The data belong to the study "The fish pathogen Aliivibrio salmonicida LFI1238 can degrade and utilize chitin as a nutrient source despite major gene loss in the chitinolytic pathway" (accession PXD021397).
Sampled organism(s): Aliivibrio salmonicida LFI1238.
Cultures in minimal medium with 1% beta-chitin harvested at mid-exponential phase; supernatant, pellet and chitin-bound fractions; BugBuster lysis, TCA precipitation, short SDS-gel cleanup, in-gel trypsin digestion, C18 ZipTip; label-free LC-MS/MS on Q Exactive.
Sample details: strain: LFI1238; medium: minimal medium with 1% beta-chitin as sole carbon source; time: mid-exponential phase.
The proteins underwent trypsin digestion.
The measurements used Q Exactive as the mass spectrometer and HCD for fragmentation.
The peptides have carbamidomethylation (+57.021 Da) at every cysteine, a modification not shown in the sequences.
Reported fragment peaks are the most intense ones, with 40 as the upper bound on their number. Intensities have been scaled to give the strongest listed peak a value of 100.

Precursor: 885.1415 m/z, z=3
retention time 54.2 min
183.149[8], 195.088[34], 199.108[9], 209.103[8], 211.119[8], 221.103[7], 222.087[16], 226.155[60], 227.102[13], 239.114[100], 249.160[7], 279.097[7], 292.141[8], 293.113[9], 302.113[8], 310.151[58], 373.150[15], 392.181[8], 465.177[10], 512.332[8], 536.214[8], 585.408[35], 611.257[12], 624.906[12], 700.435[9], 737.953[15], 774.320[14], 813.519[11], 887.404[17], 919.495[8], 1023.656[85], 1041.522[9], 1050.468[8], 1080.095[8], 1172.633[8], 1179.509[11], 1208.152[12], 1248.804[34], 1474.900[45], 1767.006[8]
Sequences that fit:
1) THAWDYIYEPEPKPLLDALLIR, very strong, 99%
Elemental formula: C126H189N29O34
Bonds covered: 12 of 21
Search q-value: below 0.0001
Species: Aliivibrio salmonicida
Precursor neutral mass: 2652.403 Da
Residues the ladder does not order: T1-H2, W4-D5, P10-E11, P12-K13, P14-L15, A18-R22
Assigned peaks:
199.108,internal-EP-CO
209.103,internal-HA
211.119,a2
221.103,b2-H2O
226.155,internal-PK
227.102,internal-EP
239.114,b2
279.097,internal-DY
292.141,b3-H2O
293.113,internal-YE
302.113,internal-WD
310.151,b3
373.150,internal-AWD
392.181,internal-DYI
465.177,internal-WDY
512.332,y9^2+
536.214,internal-AWDY
585.408,y5
611.257,b5
624.906,y11^2+
700.435,y6
737.953,y13^2+
774.320,b6
813.519,y7
887.404,b7
1023.656,y9
1050.468,b8
1172.633,y19^2+
1179.509,b9
1208.152,y20^2+
1248.804,y11
1474.900,y13
1767.006,y15